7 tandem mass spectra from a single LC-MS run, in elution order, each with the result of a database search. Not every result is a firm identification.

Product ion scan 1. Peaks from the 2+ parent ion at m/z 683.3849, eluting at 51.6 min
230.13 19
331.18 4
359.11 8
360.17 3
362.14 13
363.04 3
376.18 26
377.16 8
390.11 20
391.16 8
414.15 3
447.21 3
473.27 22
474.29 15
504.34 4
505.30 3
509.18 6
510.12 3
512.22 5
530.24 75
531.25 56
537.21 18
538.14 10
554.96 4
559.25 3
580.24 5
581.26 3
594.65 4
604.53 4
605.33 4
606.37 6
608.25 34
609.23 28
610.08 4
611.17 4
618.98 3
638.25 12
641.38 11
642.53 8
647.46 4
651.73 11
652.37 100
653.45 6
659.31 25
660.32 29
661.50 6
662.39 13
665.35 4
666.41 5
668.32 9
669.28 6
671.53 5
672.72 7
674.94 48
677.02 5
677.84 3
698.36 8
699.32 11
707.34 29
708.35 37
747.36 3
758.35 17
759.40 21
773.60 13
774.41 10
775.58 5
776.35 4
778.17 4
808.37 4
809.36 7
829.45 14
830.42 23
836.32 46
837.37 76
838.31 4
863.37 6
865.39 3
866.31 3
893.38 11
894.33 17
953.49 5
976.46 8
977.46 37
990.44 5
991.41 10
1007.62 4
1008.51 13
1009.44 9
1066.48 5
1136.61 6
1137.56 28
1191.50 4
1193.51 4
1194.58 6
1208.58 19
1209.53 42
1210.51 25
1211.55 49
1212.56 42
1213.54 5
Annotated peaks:
376.18: y1
473.27: y2
530.24: y3
659.31: y4
758.35: y5
829.45: y6
976.46: y7
390.11: b1
537.21: b2
608.25: b3
707.34: b4
836.32: b5
893.38: b6
990.44: b7
512.22: y3-H2O
362.14: a1
509.18: a2
580.24: a3
808.37: a5
865.39: a6
377.16: y1 M+1
Matches:
1. (+229.16)-C(+57.02)FAVEGPK(+229.16) | secure
Measured neutral mass: 1364.755 Da
Peptide ends: one end was not made by the enzyme

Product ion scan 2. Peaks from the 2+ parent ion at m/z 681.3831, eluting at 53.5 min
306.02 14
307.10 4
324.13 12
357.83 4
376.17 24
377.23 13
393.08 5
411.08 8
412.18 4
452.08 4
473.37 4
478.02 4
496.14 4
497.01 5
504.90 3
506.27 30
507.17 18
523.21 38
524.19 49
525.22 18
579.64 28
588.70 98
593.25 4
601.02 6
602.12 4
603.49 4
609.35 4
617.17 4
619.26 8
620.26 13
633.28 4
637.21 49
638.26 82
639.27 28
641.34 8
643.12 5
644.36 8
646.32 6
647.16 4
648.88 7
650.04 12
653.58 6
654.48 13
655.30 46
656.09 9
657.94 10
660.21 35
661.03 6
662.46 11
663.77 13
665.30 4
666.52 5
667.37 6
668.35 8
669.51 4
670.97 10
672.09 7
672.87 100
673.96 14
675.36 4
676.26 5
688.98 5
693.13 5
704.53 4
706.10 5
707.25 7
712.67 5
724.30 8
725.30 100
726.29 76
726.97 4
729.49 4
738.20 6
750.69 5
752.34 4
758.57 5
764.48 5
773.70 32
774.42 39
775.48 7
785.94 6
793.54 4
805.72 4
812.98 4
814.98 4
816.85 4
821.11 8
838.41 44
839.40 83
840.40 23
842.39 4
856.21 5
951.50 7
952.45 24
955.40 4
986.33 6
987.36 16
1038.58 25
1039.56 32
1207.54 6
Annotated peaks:
376.17: y1
523.21: y2
638.26: y3
725.30: y4
838.41: y5
951.50: y6
1038.58: y7
588.70: y8++
324.13: b3
411.08: b4
524.19: b5
637.21: b6
724.30: b7
839.40: b8
986.33: b9
620.26: y3-H2O
306.02: b3-H2O
393.08: b4-H2O
619.26: b6-H2O
506.27: y2-NH3 or b5-H2O
525.22: b5 M+1
639.27: y3 M+1
840.40: b8 M+1
Matches:
1. SVHSLISDFK(+229.16) | secure
Measured neutral mass: 1360.752 Da

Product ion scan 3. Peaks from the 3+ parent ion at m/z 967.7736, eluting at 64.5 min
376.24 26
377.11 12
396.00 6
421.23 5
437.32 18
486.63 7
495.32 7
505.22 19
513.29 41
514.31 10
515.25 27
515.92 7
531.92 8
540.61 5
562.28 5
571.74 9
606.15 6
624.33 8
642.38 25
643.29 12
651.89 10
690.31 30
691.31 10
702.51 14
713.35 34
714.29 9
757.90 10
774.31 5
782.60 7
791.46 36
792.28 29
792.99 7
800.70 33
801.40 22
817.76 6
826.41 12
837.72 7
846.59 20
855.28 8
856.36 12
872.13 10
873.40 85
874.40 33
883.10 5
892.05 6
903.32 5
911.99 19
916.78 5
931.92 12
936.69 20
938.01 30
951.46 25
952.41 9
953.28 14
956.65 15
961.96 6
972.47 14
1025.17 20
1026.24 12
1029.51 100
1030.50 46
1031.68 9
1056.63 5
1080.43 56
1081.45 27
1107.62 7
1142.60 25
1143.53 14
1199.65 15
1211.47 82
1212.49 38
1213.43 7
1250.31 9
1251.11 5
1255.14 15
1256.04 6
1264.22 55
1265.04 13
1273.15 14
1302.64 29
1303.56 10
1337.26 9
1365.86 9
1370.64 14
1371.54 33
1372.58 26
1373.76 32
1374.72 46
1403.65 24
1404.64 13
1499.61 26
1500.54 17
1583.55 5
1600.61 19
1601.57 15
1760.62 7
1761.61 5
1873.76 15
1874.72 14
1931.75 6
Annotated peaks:
376.24: y1
513.29: y2
642.38: y3
713.35: y4
873.40: y5
437.32: y5++
972.47: y6
486.63: y6++
1029.51: y7
515.25: y7++
1142.60: y8
571.74: y8++
1302.64: y9
651.89: y9++
1403.65: y10
702.51: y10++
757.90: y11++
837.72: y12++
505.22: b2
562.28: b3
690.31: b4
951.46: b6
1080.43: b7
800.70: b11++
495.32: y2-H2O
624.33: y3-H2O
856.36: y5-NH3
774.31: b5-NH3
791.46: b5 or b11-H2O++
961.96: prec-H2O+++
514.31: y2 M+1
643.29: y3 M+1
691.31: b4 M+1
714.29: y4 M+1
874.40: y5 M+1
952.41: b6 M+1
1030.50: y7 M+1
1081.45: b7 M+1
1143.53: y8 M+1
1303.56: y9 M+1
1404.64: y10 M+1
Matches:
1. (+229.16)-FQGQTC(+57.02)EM(+15.99)C(+57.02)Q(-17.03)TC(+57.02)LGVC(+57.02)AEHK(+229.16) | uncertain
Measured neutral mass: 2900.299 Da

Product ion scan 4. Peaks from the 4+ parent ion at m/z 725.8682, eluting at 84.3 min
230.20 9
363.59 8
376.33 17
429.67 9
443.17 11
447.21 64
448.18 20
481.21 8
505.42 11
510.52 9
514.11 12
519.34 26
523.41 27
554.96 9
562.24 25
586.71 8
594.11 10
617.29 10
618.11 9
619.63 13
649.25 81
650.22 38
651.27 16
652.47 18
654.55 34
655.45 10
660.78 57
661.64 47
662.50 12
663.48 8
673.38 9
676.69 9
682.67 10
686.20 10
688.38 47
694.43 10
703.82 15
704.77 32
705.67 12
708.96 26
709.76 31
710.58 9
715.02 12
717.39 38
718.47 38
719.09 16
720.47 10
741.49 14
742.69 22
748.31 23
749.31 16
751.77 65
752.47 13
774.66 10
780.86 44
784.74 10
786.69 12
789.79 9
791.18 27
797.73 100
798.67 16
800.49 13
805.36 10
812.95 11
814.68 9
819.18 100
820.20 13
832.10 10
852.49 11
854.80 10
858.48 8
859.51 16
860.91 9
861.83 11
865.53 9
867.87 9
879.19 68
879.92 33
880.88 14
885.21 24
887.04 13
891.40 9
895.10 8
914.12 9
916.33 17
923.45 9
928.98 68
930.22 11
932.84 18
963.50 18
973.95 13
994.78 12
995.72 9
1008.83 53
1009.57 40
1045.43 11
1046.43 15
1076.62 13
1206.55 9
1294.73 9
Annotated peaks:
447.21: y5
562.24: y6
649.25: y7
748.31: y8
885.21: y9
1045.43: y10
523.41: y10++
654.55: y12++
719.09: y13++
519.34: b7++
660.78: b10++
704.77: b11++
797.73: b13++
879.19: b14++
928.98: b15++
1008.83: b16++
751.77: b18+++
819.18: b20+++
448.18: y5 M+1
650.22: y7 M+1
Matches:
1. (+229.16)-LRIPQVTPADSGEYVC(+57.02)HVSN(+0.98)GAGSR | probable
Measured neutral mass: 2899.444 Da

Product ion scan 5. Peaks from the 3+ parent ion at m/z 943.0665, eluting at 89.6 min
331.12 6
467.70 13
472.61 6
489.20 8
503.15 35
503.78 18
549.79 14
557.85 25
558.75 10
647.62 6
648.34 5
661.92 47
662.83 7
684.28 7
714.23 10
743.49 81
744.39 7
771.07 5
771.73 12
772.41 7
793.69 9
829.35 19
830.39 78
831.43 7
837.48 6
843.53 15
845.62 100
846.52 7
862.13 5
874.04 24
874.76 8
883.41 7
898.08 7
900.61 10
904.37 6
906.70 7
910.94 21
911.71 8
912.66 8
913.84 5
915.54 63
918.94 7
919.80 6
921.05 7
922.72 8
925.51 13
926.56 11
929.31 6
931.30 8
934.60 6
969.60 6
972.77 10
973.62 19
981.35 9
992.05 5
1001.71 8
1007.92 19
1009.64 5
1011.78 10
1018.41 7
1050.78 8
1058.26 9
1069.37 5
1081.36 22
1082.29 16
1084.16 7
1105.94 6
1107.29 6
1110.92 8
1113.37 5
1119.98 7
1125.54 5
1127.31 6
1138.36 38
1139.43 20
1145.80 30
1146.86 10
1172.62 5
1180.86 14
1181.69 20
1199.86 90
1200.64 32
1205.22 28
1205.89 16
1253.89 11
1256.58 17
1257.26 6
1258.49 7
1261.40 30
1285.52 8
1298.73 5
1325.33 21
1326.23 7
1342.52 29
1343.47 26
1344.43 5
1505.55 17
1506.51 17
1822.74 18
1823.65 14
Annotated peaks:
883.41: y7
1081.36: y9
1138.36: y10
1285.52: y11
1342.52: y12
1505.55: y13
1822.74: y16
331.12: b3++
934.60: b5
467.70: b5++
503.15: b6++
661.92: b9++
743.49: b10++
771.73: b11++
845.62: b12++
874.04: b13++
922.72: b14++
972.77: b15++
1001.71: b16++
1145.80: b18++
1180.86: b19++
1261.40: b20++
1325.33: b21++
1082.29: y9 M+1
1139.43: y10 M+1
1343.47: y12 M+1
1506.51: y13 M+1
1823.65: y16 M+1
Matches:
1. (+229.16)-RC(+57.02)DLC(+57.02)APGYYGFGPTGC(+57.02)QAC(+57.02)QC(+57.02) | secure
Measured neutral mass: 2826.178 Da
Peptide ends: one end was not made by the enzyme

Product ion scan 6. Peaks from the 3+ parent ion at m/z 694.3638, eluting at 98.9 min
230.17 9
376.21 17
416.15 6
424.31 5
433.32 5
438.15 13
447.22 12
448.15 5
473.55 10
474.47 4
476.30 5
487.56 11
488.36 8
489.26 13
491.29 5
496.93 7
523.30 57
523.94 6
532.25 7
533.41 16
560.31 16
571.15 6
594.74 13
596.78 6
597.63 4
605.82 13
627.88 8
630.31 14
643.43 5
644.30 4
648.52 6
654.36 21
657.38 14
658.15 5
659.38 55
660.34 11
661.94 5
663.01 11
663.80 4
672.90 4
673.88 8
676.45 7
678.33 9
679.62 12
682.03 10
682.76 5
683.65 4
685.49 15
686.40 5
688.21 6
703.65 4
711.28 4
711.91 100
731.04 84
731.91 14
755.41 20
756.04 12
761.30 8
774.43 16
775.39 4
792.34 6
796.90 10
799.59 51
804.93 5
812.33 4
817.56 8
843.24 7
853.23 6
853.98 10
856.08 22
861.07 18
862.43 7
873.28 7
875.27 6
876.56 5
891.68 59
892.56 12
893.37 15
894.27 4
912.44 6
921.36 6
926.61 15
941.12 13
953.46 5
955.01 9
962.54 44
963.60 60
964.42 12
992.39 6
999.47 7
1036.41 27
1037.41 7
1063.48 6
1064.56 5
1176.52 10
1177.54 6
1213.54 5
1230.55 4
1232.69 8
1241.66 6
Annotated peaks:
376.21: y1
489.26: y2
560.31: y3
659.38: y4
774.43: y5
523.30: y7++
817.56: y11++
861.07: y12++
921.36: b5
1036.41: b6
596.78: b7++
711.91: b9++
761.30: b10++
796.90: b11++
893.37: a5
654.36: b8++ or y9++
660.34: y4 M+1
775.39: y5 M+1
1037.41: b6 M+1
Matches:
1. (+229.16)-MSYYFDRDDVALK(+229.16) | secure
Measured neutral mass: 2080.070 Da
Peptide ends: one end was not made by the enzyme

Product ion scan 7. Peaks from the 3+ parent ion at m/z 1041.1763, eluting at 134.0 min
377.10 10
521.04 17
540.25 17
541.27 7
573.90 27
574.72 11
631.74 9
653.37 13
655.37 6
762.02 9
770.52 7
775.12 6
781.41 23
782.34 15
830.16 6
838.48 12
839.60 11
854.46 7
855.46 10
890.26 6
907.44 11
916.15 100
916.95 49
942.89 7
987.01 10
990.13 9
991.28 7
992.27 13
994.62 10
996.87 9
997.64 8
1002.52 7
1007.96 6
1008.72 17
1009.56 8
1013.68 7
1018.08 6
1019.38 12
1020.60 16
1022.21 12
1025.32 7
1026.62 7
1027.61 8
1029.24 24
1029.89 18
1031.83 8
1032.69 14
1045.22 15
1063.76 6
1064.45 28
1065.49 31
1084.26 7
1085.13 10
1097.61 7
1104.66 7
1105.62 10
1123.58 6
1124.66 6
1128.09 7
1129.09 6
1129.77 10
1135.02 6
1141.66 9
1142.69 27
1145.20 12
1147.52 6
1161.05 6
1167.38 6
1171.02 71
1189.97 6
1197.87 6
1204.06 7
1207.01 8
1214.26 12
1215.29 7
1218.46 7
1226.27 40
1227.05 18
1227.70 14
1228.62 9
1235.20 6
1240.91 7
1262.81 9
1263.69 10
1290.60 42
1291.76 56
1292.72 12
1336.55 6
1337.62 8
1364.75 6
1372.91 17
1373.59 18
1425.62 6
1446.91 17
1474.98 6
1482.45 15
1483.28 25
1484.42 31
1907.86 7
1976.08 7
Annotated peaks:
573.90: y9++
1029.24: y18++
1142.69: y20++
762.02: y20+++
1171.02: y21++
1235.20: y22++
1291.76: y23++
1372.91: y24++
377.10: b1
540.25: b2
653.37: b3
781.41: b4
838.48: b5
1064.45: b7
1290.60: b9
1336.55: b21++
1020.60: y18-H2O++
1085.13: y19-H2O++
1226.27: y22-H2O++
907.44: a6 or y16-H2O++
916.15: y16++ or y24+++
541.27: b2 M+1
782.34: b4 M+1
Matches:
1. (+229.16)-FYLQGPEPEPGQ(+0.98)GTEDRFVMYMGSR | favoured
2. (+229.16)-FYLQGPEPEPGQGTEDRFVMYMGSR with an M+1 precursor | outside chance
Measured neutral mass: 3120.507 Da

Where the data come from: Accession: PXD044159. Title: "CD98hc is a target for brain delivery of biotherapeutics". Sampled organism(s): Homo sapiens. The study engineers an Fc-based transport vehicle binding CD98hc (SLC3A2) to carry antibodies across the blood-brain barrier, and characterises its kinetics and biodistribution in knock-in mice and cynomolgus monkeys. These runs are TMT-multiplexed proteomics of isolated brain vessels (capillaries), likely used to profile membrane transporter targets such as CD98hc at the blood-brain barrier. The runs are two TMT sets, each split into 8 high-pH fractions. Proteins were cut into peptides with trypsin. Instrument = Orbitrap Fusion; fragmentation = CID. MS2 resolution: low (0.5 m/z tolerance).